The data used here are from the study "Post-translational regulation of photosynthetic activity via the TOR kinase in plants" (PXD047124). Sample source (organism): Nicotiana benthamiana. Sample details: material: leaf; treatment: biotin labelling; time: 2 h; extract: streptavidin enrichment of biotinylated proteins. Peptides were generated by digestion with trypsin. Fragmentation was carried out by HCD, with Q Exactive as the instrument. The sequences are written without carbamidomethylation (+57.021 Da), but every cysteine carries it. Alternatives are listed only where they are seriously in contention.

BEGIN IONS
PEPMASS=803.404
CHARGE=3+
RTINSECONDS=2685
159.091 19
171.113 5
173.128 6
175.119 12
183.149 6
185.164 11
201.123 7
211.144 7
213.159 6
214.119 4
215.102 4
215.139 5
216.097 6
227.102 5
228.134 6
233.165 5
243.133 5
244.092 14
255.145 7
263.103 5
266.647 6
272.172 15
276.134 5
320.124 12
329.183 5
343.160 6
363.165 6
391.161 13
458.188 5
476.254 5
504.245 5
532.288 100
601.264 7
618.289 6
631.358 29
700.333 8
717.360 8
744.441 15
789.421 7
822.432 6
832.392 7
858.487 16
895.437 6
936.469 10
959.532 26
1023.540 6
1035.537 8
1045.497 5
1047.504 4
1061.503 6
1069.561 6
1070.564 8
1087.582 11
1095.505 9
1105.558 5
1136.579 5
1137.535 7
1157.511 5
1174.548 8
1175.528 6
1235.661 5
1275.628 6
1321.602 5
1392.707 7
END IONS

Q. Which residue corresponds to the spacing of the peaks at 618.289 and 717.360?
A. Measured gap 99.071 versus residue mass 99.068: a match to valine (V).

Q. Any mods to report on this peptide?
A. None.

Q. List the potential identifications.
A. FDGALNVDVNEFQTNLVPYPR
ID confidence: 99%

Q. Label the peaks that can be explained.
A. 175.119 y1 | 185.164 int. LV-CO | 213.159 int. LV | 214.119 int. NV | 215.102 int. VD | 216.097 int. TN | 228.134 int. LN | 244.092 int. NE | 255.145 y2-NH3 | 263.103 b2 | 266.647 y4(2+) | 272.172 y2 | 276.134 int. FQ | 320.124 b3 | 329.183 int. TNL | 343.160 int. VNE | 363.165 a4 | 391.161 b4 | 458.188 int. DVNE | 476.254 a5 | 504.245 b5 | 532.288 y4 | 601.264 b6-NH3 | 618.289 b6 | 631.358 y5 | 700.333 b7-NH3 | 717.360 b7 | 744.441 y6 | 832.392 b8 | 858.487 y7 | 959.532 y8 | 1045.497 b10 | 1070.564 y9-NH3 | 1087.582 y9 | 1157.511 b11-NH3 | 1174.548 b11 | 1321.602 b12

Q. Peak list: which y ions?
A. y1, y2, y4, y5, y6, y7, y8 and y9.

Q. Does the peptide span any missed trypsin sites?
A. No.